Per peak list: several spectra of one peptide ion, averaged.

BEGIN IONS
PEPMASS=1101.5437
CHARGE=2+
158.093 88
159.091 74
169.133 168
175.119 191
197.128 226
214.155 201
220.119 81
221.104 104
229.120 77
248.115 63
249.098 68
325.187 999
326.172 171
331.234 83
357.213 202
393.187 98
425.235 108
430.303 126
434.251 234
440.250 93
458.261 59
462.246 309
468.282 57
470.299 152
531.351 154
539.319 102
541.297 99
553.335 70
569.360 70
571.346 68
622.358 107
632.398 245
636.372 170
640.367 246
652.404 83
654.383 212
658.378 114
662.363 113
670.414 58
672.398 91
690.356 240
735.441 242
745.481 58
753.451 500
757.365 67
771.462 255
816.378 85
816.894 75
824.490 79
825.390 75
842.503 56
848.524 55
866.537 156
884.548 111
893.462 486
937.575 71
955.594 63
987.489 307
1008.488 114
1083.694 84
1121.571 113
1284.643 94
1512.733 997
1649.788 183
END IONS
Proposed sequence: [Acetyl]-SVPVQHPMYIDGQFVTWR
Chance of being right: 99%
Close rivals: none in contention
Mods: acetylation on the N-terminus | Chemical formula: C102H148N26O27S | Intensity explained: 45% | Bond coverage: 11 of 17 | From protein: Lactaldehyde dehydrogenase (aldA, P25553) | Location: 2-19 | Residues whose order the peaks leave open: S1-V2, P7-M8, G12-V15, T16-W17
Ion assignments:
158.09  y1-NH3
159.09  imm(W)
175.12  y1
229.12  b2
325.19  int PVQ
326.17  b3
425.24  b4
462.25  y3
662.36  a6
690.36  b6
825.39  y13(2+)
893.46  y7
987.49  y16(2+)
1008.49  y8
1121.57  y9
1284.64  y10
1512.73  y12
1649.79  y13

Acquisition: Organism(s): Escherichia coli. The experiment used HCD for fragmentation.